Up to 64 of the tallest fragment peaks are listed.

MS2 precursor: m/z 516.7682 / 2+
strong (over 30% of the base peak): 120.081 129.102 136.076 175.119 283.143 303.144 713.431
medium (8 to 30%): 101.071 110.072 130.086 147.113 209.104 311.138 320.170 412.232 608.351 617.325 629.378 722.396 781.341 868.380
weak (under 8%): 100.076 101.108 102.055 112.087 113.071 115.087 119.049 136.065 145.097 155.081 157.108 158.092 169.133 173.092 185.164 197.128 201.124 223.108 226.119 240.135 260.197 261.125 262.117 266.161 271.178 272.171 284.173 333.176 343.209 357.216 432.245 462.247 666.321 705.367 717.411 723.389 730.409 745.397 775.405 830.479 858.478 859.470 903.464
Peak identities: 147.113 (y1 +K); 284.173 (y2 +H); 412.232 (y4 +GA); 608.351 (y6 +PV); 722.396 (y7 +N); 311.138 (b2 +YF); 129.102 (y1-H2O); 130.086 (y1-NH3); 266.161 (y2-H2O); 705.367 (y7-NH3); 283.143 (a2); 169.133 (internal PV-CO); 197.128 (internal PV); 209.104 (internal AH); 262.117 (internal FN); 462.247 (internal PVGAH); 101.108 (Imm-K); 110.072 (Imm-H); 120.081 (Imm-F); 136.076 (Imm-Y)
Top candidate: YFNPVGAHK (98%)
Modifications: none
Molecular formula: C49H69N13O12
Calculated mass: 1031.5189 Da
Mass error: +2.9 ppm
Explained intensity: 53%
Bond coverage: 5 of 8
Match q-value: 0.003
Order taken from the database: Y1-F2, P4-V5, G6-A7

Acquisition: Proteolysis: trypsin. Acquisition details: instrument Q Exactive Plus, fragmentation HCD.